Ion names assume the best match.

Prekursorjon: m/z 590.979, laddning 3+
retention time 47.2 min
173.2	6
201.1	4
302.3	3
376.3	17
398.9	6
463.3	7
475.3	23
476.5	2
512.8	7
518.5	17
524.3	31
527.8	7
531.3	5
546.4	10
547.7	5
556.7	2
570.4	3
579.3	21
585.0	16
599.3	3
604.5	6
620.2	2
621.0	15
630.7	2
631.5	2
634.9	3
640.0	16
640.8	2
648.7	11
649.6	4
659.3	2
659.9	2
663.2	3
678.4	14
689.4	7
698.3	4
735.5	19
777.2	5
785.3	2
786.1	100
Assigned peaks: 376.3 [y1] | 475.3 [y2] | 546.4 [y3] | 398.9 [y5²⁺] | 463.3 [y6²⁺] | 527.8 [y7²⁺] | 621.0 [y8²⁺] | 678.4 [y9²⁺] | 735.5 [y10²⁺] | 786.1 [y11²⁺] | 524.3 [y11³⁺] | 201.1 [b2] | 302.3 [b3] | 531.3 [b5] | 648.7 [b11²⁺] | 698.3 [b12²⁺] | 547.7 [b9-H2O²⁺] | 640.0 [b11-H2O²⁺] | 173.2 [a2] | 585.0 [precursor-H2O³⁺] | 476.5 [y2+i]
Match: SLTNDWEEHLAVK[+229.1629] [confident]
Chemical formula: C76[13C]4H124N19[15N]O25; Monoisotopic mass: 1769.9151 Da; Matched intensity: 77%; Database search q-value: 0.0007; Species: Mus musculus; Measured neutral mass: 1769.915 Da

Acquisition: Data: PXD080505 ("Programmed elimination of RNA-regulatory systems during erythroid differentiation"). Organisms in this study: Homo sapiens and Mus musculus. Conditions of this sample: material: sorted blood reticulocytes; method: TMT multiplexed, SPS-MS3 with FAIMS; fraction: BPRP fraction 09. Proteins were proteolysed with trypsin. Fragmented using CID. Fragment m/z values are accurate only to about 0.5.